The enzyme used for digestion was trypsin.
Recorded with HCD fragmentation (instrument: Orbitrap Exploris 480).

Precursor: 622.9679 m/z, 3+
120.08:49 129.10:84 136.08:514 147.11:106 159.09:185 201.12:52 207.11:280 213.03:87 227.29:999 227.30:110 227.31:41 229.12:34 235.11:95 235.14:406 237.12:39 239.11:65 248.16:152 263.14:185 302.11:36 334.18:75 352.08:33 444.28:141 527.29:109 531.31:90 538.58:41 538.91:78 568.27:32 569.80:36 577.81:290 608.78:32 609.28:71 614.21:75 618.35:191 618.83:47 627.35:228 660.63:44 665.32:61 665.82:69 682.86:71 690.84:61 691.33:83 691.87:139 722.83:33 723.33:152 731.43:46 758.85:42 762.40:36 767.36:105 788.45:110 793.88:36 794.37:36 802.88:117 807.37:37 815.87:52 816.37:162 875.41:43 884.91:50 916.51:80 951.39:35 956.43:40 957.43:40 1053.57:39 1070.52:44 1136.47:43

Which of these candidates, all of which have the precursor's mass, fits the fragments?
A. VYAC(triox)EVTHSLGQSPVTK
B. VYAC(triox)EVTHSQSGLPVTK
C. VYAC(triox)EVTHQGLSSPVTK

VYAC(triox)EVTHQGLSSPVTK, listed as C. Matching the b and y ions to the spectrum gives 16 for A, 15 for B and 20 for C.

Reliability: fairly high, 90%
Ions assigned: immonium Y (136.08), a2 (235.14), y11²⁺ (577.81), int(YA-CO) (207.11), y12²⁺ (627.35), y6 (618.35), b2 (263.14), y2 (248.16), y4 (444.28), y13²⁺ (691.87), y15²⁺ (802.88), y8 (788.45), y10²⁺ (527.29), y1 (147.11), y14²⁺ (767.36), int(YA) (235.11), y5 (531.31), y1-H2O (129.10), y9 (916.51), b3 (334.18), b5 (614.21), y13-H2O²⁺ (682.86), int(TH) (239.11), int(VT) (201.12), y12-NH3²⁺ (618.83), y7 (731.43), b10 (1136.47), y16-H2O²⁺ (875.41), y14-NH3²⁺ (758.85), y10 (1053.57), y15-NH3²⁺ (794.37), y15-H2O²⁺ (793.88), b8 (951.39), int(EV) (229.12), int(AC(triox)E) (352.08)